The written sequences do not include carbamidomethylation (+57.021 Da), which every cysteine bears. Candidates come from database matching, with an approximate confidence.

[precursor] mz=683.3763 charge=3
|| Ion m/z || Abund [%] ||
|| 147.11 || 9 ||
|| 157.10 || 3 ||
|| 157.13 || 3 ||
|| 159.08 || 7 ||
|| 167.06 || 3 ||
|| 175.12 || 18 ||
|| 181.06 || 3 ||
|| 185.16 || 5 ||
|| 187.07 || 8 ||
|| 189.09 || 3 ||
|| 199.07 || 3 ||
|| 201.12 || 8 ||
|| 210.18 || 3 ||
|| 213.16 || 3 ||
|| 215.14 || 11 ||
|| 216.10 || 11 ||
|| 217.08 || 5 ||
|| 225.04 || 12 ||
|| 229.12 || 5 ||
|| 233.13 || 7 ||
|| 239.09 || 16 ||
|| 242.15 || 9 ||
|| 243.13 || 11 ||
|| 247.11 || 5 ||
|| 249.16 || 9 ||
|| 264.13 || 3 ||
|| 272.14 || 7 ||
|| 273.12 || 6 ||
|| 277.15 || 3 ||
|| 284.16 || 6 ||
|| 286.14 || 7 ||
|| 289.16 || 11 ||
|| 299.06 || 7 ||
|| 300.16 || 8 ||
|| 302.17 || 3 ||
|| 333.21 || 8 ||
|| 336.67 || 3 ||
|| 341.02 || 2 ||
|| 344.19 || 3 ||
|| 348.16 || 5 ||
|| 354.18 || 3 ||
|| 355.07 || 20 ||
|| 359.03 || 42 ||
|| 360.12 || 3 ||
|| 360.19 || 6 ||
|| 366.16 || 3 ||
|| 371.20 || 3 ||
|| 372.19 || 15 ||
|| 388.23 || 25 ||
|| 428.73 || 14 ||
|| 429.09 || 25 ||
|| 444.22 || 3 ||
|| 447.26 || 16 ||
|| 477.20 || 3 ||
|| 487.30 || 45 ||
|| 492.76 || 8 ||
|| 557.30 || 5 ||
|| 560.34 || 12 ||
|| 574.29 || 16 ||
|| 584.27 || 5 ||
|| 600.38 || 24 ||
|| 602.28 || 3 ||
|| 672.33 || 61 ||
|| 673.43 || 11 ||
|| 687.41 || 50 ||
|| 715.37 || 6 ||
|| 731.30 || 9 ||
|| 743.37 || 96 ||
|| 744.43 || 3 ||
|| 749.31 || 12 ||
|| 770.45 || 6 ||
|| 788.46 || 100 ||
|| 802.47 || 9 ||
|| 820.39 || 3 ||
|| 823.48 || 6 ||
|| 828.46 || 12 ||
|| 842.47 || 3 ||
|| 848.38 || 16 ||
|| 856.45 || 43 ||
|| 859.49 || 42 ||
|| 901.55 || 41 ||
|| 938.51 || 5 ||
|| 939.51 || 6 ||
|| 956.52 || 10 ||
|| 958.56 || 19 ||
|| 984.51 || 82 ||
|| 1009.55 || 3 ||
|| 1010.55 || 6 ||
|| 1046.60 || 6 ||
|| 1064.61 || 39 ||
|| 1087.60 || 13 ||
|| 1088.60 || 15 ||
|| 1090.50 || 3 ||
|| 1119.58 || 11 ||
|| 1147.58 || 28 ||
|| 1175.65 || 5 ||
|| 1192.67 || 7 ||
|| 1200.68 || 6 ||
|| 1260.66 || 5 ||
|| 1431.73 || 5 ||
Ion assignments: 175.12: y1, 289.16: y2, 388.23: y3, 487.30: y4, 600.38: y5, 687.41: y6, 788.46: y7, 901.55: y8, 1064.61: y9, 1192.67: y10, 444.22: b4, 557.30: b5, 672.33: b6, 336.67: b6++, 743.37: b7, 372.19: b7++, 856.45: b8, 428.73: b8++, 984.51: b9, 492.76: b9++, 1147.58: b10, 574.29: b10++, 1260.66: b11, 272.14: y2-NH3, 371.20: y3-NH3, 770.45: y7-H2O, 1046.60: y9-H2O, 1175.65: y10-NH3, 715.37: a7, 828.46: a8, 956.52: a9, 1119.58: a10, 159.08: internal GE-CO, 185.16: internal LV-CO, 187.07: internal GE, 189.09: internal TS, 201.12: internal SL, 213.16: internal LV, 215.14: internal TL, 229.12: internal LD, 242.15: internal LQ, 249.16: internal YL-CO, 277.15: internal YL, 284.16: internal LTS-H2O, 300.16: internal LDA, 302.17: internal LTS
Assignment: RGETLDALQYLTSLVVNR (secure, 99%)
Calculated monoisotopic mass: 2047.1062 Da; Error: +0.4 ppm; Share of listed intensity explained: 66%; Species: Acetivibrio thermocellus; Measured neutral mass: 2047.107 Da; Stretches of unproven order: R1-T4
Likely interfering peptide: SQGVETM[Oxidation]VLEVGELLNSVK (3+), giving 147.11: y1, 216.10: b2, 273.12: b3, 333.21: y3, 447.26: y4, 560.34: y5, 602.28: b6, 673.43: y6, 749.31: b7, 802.47: y7, 848.38: b8, 859.49: y8, 958.56: y9, 1087.60: y10, 1090.50: b10, 1200.68: y11

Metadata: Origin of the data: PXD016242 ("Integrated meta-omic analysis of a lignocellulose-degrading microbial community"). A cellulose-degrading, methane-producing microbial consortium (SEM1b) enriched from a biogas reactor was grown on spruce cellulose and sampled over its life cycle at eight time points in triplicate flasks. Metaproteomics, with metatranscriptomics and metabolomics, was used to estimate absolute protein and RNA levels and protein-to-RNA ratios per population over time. The sample: organism: SEM1b microbial consortium (Ruminiclostridium thermocellum, Coprothermobacter proteolyticus, Methanothermobacter thermautotrophicus and others); material: cells from culture; medium: spruce cellulose medium; time: 13 h. Cleavage enzyme: trypsin. How were the spectra acquired? On Q Exactive, using HCD.